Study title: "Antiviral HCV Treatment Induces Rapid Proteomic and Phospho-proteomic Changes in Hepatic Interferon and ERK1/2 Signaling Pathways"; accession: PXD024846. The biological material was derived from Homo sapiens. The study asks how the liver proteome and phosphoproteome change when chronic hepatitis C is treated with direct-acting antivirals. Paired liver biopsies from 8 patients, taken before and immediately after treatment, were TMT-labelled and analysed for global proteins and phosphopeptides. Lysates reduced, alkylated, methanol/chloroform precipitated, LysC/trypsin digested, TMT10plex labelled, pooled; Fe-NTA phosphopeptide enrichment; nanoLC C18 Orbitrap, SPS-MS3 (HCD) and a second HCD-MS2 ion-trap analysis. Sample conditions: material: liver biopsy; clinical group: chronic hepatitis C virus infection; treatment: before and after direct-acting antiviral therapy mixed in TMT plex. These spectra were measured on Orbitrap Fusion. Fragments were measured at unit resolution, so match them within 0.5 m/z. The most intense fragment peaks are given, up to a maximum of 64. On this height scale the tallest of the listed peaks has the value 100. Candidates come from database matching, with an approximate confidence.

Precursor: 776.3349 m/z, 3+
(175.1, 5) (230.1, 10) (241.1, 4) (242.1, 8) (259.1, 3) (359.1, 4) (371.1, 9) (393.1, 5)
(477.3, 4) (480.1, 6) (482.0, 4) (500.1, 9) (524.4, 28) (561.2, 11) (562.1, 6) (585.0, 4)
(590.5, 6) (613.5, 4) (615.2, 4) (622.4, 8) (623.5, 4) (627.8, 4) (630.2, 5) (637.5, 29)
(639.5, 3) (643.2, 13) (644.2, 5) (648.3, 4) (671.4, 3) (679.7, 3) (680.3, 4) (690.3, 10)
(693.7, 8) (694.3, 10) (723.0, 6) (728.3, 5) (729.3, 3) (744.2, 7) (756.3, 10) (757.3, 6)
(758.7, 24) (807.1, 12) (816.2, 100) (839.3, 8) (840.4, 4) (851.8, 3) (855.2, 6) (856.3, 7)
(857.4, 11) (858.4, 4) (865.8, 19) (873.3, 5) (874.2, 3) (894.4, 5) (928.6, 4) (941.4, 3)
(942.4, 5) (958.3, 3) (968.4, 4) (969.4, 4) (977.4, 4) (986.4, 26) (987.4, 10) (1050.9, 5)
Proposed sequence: [+229.1629]-YSYLTEPGM[+15.9949]SPQS[+79.9663]PC[+57.0215]ER
Confidence: 70%
Other candidates: [+229.1629]-YSYLTEPGM[+15.9949]S[+79.9663]PQSPC[+57.0215]ER (30%)
Positional isomers that this scan does not fully resolve.
Observed mass: 2325.983 Da
Peak labels under the best match: 986.4 -> b6+ | 643.2 -> b3+ | 561.2 -> y4+ | 857.4 -> b5+ | 987.4 -> b6+ isotope | 756.3 -> b4+ | 622.4 -> y11-H3PO4++ or y10++ | 856.3 -> y6+ | 480.1 -> b2+ | 757.3 -> b4+ isotope | 393.1 -> b1+ | 630.2 -> y5-H3PO4+ | 175.1 -> y1+ | 942.4 -> y8-H3PO4+ | 858.4 -> b5+ isotope | 671.4 -> y11++